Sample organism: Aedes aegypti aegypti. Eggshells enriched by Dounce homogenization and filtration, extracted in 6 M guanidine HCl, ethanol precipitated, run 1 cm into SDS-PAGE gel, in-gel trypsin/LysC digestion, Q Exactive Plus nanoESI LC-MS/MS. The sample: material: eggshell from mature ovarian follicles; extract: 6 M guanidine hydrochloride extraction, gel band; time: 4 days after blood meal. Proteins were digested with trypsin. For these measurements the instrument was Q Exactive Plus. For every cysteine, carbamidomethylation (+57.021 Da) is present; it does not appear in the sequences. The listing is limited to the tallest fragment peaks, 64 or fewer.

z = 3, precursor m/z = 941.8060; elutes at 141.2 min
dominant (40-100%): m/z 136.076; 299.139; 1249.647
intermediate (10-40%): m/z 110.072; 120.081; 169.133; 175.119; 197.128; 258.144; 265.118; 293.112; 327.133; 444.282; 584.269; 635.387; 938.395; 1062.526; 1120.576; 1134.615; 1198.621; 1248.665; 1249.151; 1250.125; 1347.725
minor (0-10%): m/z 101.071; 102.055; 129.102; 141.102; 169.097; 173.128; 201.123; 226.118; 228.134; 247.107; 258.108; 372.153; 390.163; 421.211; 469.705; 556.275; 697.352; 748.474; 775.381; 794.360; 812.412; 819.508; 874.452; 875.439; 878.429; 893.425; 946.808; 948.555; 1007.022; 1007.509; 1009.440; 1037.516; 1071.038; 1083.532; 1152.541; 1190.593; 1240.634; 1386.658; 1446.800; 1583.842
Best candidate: YYTGVVQEWNHVVNGEEAIFLVTR (99%)
Elemental formula: C130H191N33O38; Theoretical neutral mass: 2822.4028 Da; Intensity explained: 71%; Bonds covered: 15 of 23; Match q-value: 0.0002; Species: Aedes aegypti; Stretches of unproven order: G4-V5, E8-N10, G15-E16, F20-T23
Fragment ions: y1 (175.119), y5 (635.387), y6 (748.474), y7 (819.508), y8 (948.555), y10 (1134.615), y11 (1248.665), y12 (1347.725), y13 (1446.800), y14 (1583.842), y17^2 (1007.022), y18^2 (1071.038), y19^2 (1120.576), y21^2 (1198.621), y22^2 (1249.151), b2 (327.133), b5 (584.269), y18-NH3^2 (1062.526), y22-NH3^2 (1240.634), b7-NH3 (794.360), a2 (299.139), a5 (556.275), internal VT-CO (173.128), internal VT (201.123), internal VQ (228.134), internal YT-H2O (247.107), internal QE (258.108), internal TGV (258.144), internal YT (265.118), internal YTGV (421.211), immonium Q (101.071), immonium E (102.055), immonium H (110.072), immonium F (120.081), immonium Y (136.076), y22^2 isotope (1249.647)